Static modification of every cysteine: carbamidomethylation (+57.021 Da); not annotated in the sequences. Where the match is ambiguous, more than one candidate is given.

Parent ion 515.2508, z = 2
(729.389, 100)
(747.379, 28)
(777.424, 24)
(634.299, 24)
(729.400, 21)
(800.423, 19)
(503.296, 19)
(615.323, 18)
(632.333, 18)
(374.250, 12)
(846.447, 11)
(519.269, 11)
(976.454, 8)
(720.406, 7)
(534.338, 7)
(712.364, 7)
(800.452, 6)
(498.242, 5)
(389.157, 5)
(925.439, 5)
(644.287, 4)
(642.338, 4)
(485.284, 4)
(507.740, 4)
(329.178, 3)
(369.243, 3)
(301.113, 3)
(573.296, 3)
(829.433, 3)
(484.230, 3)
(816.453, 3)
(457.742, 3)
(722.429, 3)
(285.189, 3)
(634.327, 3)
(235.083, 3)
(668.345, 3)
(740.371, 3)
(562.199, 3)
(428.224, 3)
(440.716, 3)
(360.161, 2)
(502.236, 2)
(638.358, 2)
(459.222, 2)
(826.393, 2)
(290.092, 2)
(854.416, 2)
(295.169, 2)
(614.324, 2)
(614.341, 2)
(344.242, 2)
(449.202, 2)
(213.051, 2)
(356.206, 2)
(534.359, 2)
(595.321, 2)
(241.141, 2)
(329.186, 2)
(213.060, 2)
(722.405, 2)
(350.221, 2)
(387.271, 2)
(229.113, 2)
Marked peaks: 374.25 is y3 | 503.30 is y4 | 632.33 is y5 | 729.39 is y6 | 800.42 is y7 | 457.74 is y8^2 | 301.11 is b3 | 485.28 is y4-H2O | 614.32 is y5-H2O | 712.36 is y6-NH3 | 213.05 is b2-NH3
Best hit: DNAPEEKAR, 0.99
Share of listed intensity explained: 40% | Source protein: Elongation factor Tu (tufA, P0A6N3) | Protein's organism: Escherichia coli | Observed mass: 1028.487 Da | Termini: one end was not made by the enzyme | Residues the ladder does not order: K7-R9

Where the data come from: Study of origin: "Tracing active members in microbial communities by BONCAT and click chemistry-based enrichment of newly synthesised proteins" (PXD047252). The study covers Saccharomyces cerevisiae and Escherichia coli str. K-12 substr. W3110. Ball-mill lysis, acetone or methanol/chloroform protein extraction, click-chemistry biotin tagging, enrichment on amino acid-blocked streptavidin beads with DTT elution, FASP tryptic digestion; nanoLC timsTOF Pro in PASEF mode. The protease here was trypsin. The instrument was Bruker Daltonics timsTOF series.